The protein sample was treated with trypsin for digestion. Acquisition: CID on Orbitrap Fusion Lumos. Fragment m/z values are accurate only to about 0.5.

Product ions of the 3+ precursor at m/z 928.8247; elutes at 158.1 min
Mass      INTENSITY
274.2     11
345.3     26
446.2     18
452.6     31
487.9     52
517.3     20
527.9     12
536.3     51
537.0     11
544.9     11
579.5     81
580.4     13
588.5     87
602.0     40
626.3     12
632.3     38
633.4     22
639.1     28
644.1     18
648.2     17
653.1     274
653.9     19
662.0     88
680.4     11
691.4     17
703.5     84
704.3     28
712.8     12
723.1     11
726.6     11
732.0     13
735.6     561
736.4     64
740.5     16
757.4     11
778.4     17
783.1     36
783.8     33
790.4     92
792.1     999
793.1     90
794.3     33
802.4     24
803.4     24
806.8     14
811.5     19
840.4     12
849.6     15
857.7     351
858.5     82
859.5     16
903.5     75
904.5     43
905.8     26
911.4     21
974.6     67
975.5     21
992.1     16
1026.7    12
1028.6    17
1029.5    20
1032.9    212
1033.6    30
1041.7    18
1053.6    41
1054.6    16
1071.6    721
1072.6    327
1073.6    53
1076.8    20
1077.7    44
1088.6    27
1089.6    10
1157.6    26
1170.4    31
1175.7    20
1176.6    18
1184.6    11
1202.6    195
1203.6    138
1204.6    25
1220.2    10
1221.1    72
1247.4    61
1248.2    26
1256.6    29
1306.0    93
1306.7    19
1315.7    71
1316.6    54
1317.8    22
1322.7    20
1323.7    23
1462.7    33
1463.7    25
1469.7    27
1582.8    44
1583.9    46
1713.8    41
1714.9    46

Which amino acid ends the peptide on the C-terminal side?
R (arginine).

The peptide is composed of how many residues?
Length: 24 residues.

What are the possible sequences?
[+229.1629]-FQDAVLANSFFIMPATVADATAVR, 99%

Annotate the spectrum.
y3 = 345.3, y11²⁺ = 536.3, b9-H2O²⁺ = 579.5, b9²⁺ = 588.5, y12²⁺ = 602.0, y6 = 632.3, b10-H2O²⁺ = 653.1, b10²⁺ = 662.0, y7 = 703.5, b11²⁺ = 735.6, b12-H2O²⁺ = 783.1, b5 = 790.4, b12²⁺ = 792.1, y8 = 802.4, b13²⁺ = 857.7, b17-H2O²⁺ = 1032.9, y11-H2O = 1053.6, y11-H2O isotope = 1054.6, y11 = 1071.6, y11 isotope = 1072.6, b8 = 1088.6, b8 isotope = 1089.6, b9-H2O = 1157.6, y12 = 1202.6, y12 isotope = 1203.6, b23²⁺ = 1306.0, y13 = 1315.7, y13 isotope = 1316.6, b10 = 1322.7, y14 = 1462.7, y14 isotope = 1463.7, b11 = 1469.7, b12 = 1582.8, b12 isotope = 1583.9, b13 = 1713.8, b13 isotope = 1714.9

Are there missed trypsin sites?
Missed cleavages: none.

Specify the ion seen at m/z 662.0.
You are looking at b10²⁺ at m/z 662.0, which corresponds to the first 10 residues (FQDAVLANSF), charge 2+.